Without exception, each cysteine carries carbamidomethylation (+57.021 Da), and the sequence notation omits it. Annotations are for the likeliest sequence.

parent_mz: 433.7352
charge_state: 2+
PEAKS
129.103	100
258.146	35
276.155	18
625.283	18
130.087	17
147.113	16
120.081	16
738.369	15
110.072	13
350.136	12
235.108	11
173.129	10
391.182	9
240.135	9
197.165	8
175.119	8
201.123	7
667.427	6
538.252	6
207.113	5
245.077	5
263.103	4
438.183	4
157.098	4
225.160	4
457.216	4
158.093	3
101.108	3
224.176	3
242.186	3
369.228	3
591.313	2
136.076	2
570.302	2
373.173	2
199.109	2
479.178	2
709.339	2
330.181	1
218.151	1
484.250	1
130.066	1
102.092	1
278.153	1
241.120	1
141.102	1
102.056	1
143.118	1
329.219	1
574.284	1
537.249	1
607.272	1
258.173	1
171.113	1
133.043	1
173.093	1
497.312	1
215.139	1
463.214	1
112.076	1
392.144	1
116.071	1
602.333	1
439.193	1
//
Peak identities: y1 at 147.113, y2 at 276.155, y3 at 391.182, y4 at 538.252, y5 at 625.283, y6 at 738.369, b2 at 242.186, b3 at 329.219, b5 at 591.313, y1-H2O at 129.103, y1-NH3 at 130.087, y2-H2O at 258.146, y3-H2O at 373.173, y5-H2O at 607.272, b2-H2O at 224.176, b2-NH3 at 225.160, b5-NH3 at 574.284, a1 at 101.108, internal LS-CO at 173.129, internal LS at 201.123, internal SF-CO at 207.113, internal SF at 235.108, internal DE at 245.077, internal FD at 263.103, internal SFD at 350.136, internal FDE at 392.144, internal SFDE at 479.178, imm(E) at 102.056, imm(F) at 120.081
Peptide candidates:
- KLSFDEK 0.99
Theoretical neutral mass: 865.4545 Da
Error: +1.5 ppm
Matched intensity: 78%
Cleavages seen: 6 of 6
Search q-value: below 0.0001
From protein: Leucine--tRNA ligase, cytoplasmic (leu-6, P10857)
Precursor neutral mass: 865.456 Da
Order taken from the database: none

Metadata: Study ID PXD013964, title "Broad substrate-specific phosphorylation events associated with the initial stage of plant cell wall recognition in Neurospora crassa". The sample analysed here came from Neurospora crassa. Sample conditions: strain: FGSC 2489; genotype: wild type; medium: Vogel's salts, pre-grown on 2% sucrose; treatment: cellobiose; dose: 0.5%; time: 2 minute. Protein digestion was performed with trypsin. Analysis was carried out on Q Exactive.